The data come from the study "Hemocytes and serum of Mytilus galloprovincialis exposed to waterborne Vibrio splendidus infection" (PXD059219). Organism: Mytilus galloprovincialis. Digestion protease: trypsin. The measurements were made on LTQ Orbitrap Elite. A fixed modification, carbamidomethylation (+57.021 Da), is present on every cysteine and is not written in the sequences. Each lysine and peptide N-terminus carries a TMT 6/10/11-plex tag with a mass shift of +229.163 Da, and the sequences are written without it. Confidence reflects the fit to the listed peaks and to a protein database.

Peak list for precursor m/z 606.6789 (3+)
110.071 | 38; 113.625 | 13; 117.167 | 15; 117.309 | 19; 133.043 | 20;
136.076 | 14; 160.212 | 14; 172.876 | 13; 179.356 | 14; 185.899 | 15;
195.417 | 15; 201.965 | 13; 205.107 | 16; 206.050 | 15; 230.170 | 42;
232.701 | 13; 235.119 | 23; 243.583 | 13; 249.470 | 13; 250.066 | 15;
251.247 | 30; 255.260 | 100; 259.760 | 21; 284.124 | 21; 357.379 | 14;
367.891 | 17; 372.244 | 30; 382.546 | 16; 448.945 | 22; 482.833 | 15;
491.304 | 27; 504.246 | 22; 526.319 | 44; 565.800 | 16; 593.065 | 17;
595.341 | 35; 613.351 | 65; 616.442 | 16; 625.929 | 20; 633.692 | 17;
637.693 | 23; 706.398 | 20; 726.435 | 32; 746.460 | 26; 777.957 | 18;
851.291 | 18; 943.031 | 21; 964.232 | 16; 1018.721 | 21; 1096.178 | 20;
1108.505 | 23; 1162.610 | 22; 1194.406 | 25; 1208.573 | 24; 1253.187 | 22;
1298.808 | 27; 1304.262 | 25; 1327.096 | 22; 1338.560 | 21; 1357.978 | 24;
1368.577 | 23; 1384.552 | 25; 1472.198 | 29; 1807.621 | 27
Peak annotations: 491.304 y2 +DK, 746.460 y5 +GVV, 372.244 b2 +AA, 526.319 b4 +PG, 613.351 b5 +S, 726.435 b6 +L, 595.341 b5-18, 133.043 immonium C(cam), 230.170 intact tag
Call: AAPGSLCSVGVVDK
P(correct): 0.90
Mods: only the fixed ones; Elemental formula: C73[13C]8H138N18[15N]2O24S; Calculated mass: 1817.0123 Da; Mass error: +1.4 ppm; Intensity explained: 22%; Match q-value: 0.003; Organism: Mytilus galloprovincialis; Precursor neutral mass: 1817.015 Da; Order taken from the database: A1-A2, P3-G4, C7-V9, G10-V12, D13-K14